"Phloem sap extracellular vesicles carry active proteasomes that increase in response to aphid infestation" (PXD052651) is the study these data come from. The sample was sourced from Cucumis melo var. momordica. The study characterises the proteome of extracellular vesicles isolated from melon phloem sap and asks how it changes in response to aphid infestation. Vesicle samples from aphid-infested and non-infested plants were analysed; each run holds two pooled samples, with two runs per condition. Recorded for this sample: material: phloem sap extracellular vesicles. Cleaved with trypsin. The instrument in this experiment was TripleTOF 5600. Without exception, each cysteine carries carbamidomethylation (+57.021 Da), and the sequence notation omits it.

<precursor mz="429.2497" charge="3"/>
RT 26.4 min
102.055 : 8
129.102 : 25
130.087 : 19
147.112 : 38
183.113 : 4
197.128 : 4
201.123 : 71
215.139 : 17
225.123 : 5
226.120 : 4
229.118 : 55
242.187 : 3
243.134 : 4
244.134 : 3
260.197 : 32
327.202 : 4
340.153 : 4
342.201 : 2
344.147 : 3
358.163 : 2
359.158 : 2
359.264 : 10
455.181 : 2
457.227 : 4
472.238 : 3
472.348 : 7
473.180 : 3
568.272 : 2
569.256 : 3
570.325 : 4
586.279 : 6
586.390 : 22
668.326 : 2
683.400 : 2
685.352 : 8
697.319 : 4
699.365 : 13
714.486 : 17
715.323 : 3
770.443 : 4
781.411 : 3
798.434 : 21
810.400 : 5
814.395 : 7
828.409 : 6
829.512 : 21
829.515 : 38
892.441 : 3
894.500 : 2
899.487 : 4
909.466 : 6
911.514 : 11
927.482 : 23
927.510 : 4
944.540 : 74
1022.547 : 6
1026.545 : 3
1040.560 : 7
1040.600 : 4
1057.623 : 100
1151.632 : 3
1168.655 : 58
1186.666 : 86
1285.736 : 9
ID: VELDDKNLVIK (confidence 99%)
Molecular formula: C57H100N14O19
Theoretical neutral mass: 1284.7289 Da
Precursor mass error: -1.3 ppm
Matched intensity: 83%
Bonds covered: 10 of 10
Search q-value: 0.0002
From protein: MLP-like protein 329 (E5676_scaffold157G00360, A0A5D3C4K5)
Order not fixed by the main ion series: none
Identified fragments:
- y9, 1057.623
- y10, 1186.666
- y8, 944.540
- a2, 201.123
- y10-18, 1168.655
- b2, 229.118
- y1, 147.112
- y7, 829.515
- y2, 260.197
- y1-18, 129.102
- b8, 927.482
- y5, 586.390
- y1-17, 130.087
- internal-EL-28, 215.139
- y6, 714.486
- y3, 359.264
- precursor, 1285.736
- imm. E, 102.055
- y4, 472.348
- b7, 814.395
- b8-18, 909.466
- internal-EL-18, 225.123
- internal-NLV, 327.202
- b4, 457.227
- b10^2, 570.325
- a8, 899.487
- y9-17, 1040.600
- y8-17, 927.510
- internal-EL, 243.134
- y2-18, 242.187
- internal-LDD, 344.147
- internal-LDDK, 472.238
- b9, 1026.545
- internal-ELD, 358.163
- internal-DDK, 359.158
- b3, 342.201